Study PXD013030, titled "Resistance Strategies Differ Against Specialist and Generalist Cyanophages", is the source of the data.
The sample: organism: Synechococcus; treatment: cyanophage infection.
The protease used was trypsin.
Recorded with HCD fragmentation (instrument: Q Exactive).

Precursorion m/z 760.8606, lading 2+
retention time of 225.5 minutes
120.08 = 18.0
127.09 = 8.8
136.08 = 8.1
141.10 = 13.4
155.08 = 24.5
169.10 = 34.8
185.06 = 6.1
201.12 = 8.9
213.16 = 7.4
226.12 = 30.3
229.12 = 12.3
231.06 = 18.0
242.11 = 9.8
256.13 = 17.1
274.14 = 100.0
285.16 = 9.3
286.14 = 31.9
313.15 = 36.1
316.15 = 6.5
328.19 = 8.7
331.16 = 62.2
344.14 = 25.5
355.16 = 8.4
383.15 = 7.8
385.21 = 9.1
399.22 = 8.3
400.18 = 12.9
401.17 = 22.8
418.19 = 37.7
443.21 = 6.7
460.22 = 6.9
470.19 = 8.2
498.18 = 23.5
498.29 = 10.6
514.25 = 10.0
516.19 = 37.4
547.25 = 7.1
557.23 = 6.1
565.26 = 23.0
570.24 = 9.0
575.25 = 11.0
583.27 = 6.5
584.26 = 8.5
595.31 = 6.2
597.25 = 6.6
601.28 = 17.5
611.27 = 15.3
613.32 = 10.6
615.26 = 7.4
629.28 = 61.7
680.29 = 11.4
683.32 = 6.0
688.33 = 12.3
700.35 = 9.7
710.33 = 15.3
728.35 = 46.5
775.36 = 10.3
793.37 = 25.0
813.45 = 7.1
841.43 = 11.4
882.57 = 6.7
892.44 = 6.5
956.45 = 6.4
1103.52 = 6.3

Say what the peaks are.
120.08 Imm-F, 127.09 internal-GP-CO, 141.10 internal-PA-CO, 155.08 internal-GP, 169.10 internal-PA, 201.12 internal-DL-CO, 213.16 internal-LV, 226.12 internal-GPA, 229.12 internal-DL, 231.06 b2, 242.11 internal-SGP, 256.13 y3-H2O, 274.14 y3, 286.14 internal-DLG, 313.15 y4-H2O, 316.15 a3, 328.19 internal-DLV, 331.16 y4, 344.14 b3, 383.15 b4-H2O, 385.21 internal-GDLV, 399.22 internal-LGDL, 400.18 y5-H2O, 401.17 b4, 418.19 y5, 498.18 b5-H2O, 516.19 b5, 547.25 y6-H2O, 565.26 y6, 601.28 a6, 611.27 b6-H2O, 629.28 b6, 680.29 y7, 700.35 a7, 710.33 b7-H2O, 728.35 b7, 775.36 y8-H2O, 793.37 y8, 841.43 b8, 892.44 y9, 956.45 b9, 1103.52 b10

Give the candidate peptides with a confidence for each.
{"DDLGDLVLDFSGPAS": "99%"}